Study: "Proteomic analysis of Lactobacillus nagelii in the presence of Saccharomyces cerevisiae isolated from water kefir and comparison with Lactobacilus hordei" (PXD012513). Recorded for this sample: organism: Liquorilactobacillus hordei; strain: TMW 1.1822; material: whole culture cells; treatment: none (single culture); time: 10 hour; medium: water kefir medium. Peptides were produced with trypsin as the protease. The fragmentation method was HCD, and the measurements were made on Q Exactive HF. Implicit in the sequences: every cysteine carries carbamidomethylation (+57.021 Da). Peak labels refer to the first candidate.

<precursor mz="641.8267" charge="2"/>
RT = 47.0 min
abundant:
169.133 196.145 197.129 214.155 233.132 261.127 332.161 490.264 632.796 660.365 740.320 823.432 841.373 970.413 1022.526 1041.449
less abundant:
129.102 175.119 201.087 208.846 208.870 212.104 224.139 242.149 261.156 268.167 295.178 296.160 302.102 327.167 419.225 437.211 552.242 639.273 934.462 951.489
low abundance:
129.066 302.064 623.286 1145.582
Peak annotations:
a2	233.132
y10	1022.526
b2	261.127
b3	332.161
y7	660.365
y8	823.432
b2-CH4SO	197.129
y5	490.264
y4	419.225
y9	951.489
y9-NH3	934.462
y1-H2O	129.102
y2	261.156
b3-CH4SO	268.167
b5	623.286
Call: M(ox)IAQYGIASANK (almost certain, 99%)
Modified residues: oxidation on M1
Calculated monoisotopic mass: 1281.6387 Da
Precursor error: +0.1 ppm
Share of listed intensity explained: 46%
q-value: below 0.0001
Measured neutral mass: 1281.639 Da
Stretches of unproven order: M1-I2, G6-I7, S9-A10, N11-K12
Looks chimeric with: QIAETTSDFDR, charge 2, m/z 641.80; its peaks: y1 175.119, b2 242.149, y4 552.242, y5 639.273, y6 740.320, y7 841.373, y8 970.413, y9 1041.449